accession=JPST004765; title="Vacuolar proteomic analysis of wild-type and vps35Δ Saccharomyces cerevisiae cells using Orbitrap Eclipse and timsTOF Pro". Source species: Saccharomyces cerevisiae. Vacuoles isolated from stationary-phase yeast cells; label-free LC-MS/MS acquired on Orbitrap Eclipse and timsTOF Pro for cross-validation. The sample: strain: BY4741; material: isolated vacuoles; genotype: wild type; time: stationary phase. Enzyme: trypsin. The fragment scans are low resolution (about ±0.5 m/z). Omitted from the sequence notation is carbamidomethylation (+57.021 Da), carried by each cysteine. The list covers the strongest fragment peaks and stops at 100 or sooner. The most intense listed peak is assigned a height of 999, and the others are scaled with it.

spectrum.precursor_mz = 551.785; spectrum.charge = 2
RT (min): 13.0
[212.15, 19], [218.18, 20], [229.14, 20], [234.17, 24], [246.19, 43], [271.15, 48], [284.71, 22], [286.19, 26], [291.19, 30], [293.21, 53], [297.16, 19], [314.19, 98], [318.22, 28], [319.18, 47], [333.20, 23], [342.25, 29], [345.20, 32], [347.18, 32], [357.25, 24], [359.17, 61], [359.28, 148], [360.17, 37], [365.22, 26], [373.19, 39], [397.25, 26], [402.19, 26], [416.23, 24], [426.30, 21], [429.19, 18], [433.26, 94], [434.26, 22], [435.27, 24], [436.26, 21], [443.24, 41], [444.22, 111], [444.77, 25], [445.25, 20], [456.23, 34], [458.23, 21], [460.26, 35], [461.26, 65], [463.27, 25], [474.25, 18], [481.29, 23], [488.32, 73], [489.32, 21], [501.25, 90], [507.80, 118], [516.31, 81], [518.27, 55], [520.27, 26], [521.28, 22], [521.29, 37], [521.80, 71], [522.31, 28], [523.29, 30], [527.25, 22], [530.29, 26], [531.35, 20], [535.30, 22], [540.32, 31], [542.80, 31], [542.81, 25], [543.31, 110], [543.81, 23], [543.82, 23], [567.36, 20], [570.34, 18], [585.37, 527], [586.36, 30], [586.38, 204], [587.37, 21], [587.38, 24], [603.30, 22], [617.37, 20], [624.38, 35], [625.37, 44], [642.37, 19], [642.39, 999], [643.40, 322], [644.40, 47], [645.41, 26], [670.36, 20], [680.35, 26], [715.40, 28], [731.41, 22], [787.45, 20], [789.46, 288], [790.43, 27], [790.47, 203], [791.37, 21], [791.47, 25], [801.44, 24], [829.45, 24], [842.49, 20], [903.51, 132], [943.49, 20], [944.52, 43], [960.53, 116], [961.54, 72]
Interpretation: AAGNFGPELAR 99%
Theoretical neutral mass: 1101.5567 Da; Explained intensity: 59%; Bonds covered: 9 of 10; From protein: Sphingolipid long chain base-responsive protein LSP1 (LSP1, Q12230); Measured neutral mass: 1101.555 Da; Cleavage: one end was not made by the enzyme
Annotation: [(246.19, "y2"), (359.28, "y3"), (488.32, "y4"), (585.37, "y5"), (642.39, "y6"), (789.46, "y7"), (903.51, "y8"), (960.53, "y9"), (516.31, "y10(2+)"), (314.19, "b4"), (461.26, "b5"), (518.27, "b6"), (229.14, "y2-NH3"), (342.25, "y3-NH3"), (567.36, "y5-H2O"), (624.38, "y6-H2O"), (625.37, "y6-NH3"), (943.49, "y9-NH3"), (297.16, "b4-NH3"), (444.22, "b5-NH3"), (501.25, "b6-NH3"), (286.19, "a4"), (433.26, "a5"), (360.17, "y3 iso1"), (489.32, "y4 iso1"), (586.36, "y5 iso1"), (643.40, "y6 iso1"), (790.43, "y7 iso1"), (961.54, "y9 iso1")]